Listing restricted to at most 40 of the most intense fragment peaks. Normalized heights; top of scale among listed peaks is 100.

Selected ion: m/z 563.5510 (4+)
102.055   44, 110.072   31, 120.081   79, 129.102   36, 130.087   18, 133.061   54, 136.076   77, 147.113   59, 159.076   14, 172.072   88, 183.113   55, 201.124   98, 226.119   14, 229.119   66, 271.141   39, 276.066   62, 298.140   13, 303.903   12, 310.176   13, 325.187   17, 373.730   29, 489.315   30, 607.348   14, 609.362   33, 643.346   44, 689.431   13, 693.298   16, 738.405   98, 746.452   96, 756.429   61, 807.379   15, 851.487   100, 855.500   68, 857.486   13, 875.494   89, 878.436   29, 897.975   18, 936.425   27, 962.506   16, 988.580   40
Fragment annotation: 147.113 = y(1) +K, 489.315 = y(4) +SRV, 689.431 = y(6) +SL, 746.452 = y(7) +G, 373.730 = y(7)++, 875.494 = y(8) +E, 988.580 = y(9) +L, 607.348 = y(11)++ +PQ, 897.975 = y(15)++, 962.506 = y(16)++ +E, 229.119 = b(2) +EV, 129.102 = y(1)-H2O, 130.087 = y(1)-NH3, 857.486 = y(8)-H2O, 310.176 = b(3)-H2O, 102.055 = a(1), 201.124 = a(2), 226.119 = int(PQ), 120.081 = F immonium, 136.076 = Y immonium
Peptide matches:
#1 EVVEFYRDPQLEGSLSRVK: 99%
PTMs: none
Monoisotopic mass: 2250.1644 Da
Explained intensity: 50%
Backbone bonds with an ion: 10 of 18
Source protein: Envoplakin (EVPL, Q92817)
Organism: Homo sapiens
Precursor neutral mass: 2250.175 Da
Residues the ladder does not order: E1-V2, F5-D8, P9-Q10, S14-L15, S16-V18

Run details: The sample analysed here came from Homo sapiens. Sample details: material: stimulated saliva; extract: LysC and trypsin digest; method: nano-LC C18 reversed phase, Q Exactive HF, top12 DDA HCD. Proteins were cut into peptides with trypsin. The technique used to fragment the peptides was HCD.